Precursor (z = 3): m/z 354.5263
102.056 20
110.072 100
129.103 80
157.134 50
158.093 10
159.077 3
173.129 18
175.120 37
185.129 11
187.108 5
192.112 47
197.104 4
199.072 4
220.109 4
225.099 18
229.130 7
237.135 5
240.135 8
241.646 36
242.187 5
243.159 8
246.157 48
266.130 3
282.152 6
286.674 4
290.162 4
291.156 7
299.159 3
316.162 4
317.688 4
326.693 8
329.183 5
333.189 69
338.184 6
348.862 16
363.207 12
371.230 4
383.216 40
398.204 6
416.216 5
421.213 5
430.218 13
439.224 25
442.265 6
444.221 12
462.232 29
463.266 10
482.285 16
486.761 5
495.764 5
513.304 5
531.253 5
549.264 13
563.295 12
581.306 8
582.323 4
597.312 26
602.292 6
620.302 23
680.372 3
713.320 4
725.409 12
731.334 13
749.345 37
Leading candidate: ALKEASESAR (confident)
Elemental formula: C43H76N14O17 | Monoisotopic mass: 1060.5513 Da | Error: +5.4 ppm | Protein: High affinity nerve growth factor receptor (NTRK1, P04629) | Measured neutral mass: 1060.557 Da | Stretches of unproven order: none
Identified fragments:
ion	m/z
y(1)+	175.120
y(2)+	246.157
y(3)+	333.189
y(4)+	462.232
y(5)+	549.264
y(6)+	620.302
y(7)+	749.345
y(8)++	439.224
y(9)++	495.764
b(2)+	185.129
b(4)+	442.265
b(5)+	513.304
y(1)-NH3+	158.093
y(2)-NH3+	229.130
y(3)-NH3+	316.162
y(4)-H2O+	444.221
y(5)-H2O+	531.253
y(5)-H2O++	266.130
y(6)-H2O+	602.292
y(7)-H2O+	731.334
y(8)-H2O++	430.218
y(9)-H2O++	486.761
b(6)-H2O+	582.323
a(2)+	157.134
int(AS)	159.077
int(LK)	242.187
int(KEA)	329.183
int(LKE)	371.230
int(KEAS)	416.216
immonium E	102.056
Likely interfering peptide: HSIKDVHAR (3+), giving b(2)+ 225.099, b(3)+ 338.184, y(3)+ 383.216, y(4)+ 482.285, b(5)+ 581.306, y(5)+ 597.312, b(6)+ 680.372, y(6)+ 725.409

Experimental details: Species of origin: Homo sapiens. The proteins had been digested by trypsin. The experiment used HCD for fragmentation.